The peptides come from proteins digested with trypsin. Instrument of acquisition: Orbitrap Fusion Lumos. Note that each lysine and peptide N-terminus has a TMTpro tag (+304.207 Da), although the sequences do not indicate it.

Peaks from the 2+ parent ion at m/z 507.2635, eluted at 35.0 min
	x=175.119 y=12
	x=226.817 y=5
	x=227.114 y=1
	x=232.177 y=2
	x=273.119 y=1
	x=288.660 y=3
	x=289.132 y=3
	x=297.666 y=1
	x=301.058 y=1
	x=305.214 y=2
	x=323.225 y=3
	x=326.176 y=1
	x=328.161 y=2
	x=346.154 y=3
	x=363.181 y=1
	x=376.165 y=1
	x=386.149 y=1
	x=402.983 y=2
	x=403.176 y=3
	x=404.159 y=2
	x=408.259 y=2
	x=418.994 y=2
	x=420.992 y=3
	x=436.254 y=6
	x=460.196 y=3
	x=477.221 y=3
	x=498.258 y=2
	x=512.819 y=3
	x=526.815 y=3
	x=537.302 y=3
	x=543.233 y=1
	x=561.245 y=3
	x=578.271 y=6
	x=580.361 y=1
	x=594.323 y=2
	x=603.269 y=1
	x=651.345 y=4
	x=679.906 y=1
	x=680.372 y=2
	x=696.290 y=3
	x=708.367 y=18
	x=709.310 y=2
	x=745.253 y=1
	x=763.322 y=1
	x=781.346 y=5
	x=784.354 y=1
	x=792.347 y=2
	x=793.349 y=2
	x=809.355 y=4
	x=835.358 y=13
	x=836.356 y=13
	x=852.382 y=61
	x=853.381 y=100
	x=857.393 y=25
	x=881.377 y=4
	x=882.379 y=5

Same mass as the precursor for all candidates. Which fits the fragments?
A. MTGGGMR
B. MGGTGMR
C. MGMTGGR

Answer: A
Matches among the b and y ions: 9 for A, 6 for B and 3 for C.

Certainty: confident
Ions assigned:
- 708.367: b5
- 175.119: y1
- 436.254: b1
- 578.271: y6
- 651.345: b4
- 403.176: y4-NH3
- 477.221: y5
- 537.302: b2
- 561.245: y6-NH3
- 460.196: y5-NH3
- 346.154: y3-NH3
- 289.132: y2-NH3
- 305.214: cleaved tag
- 408.259: a1
- 498.258: p-H2O++
- 680.372: a5
- 594.323: b3
- 363.181: y3
- 273.119: TGGG internal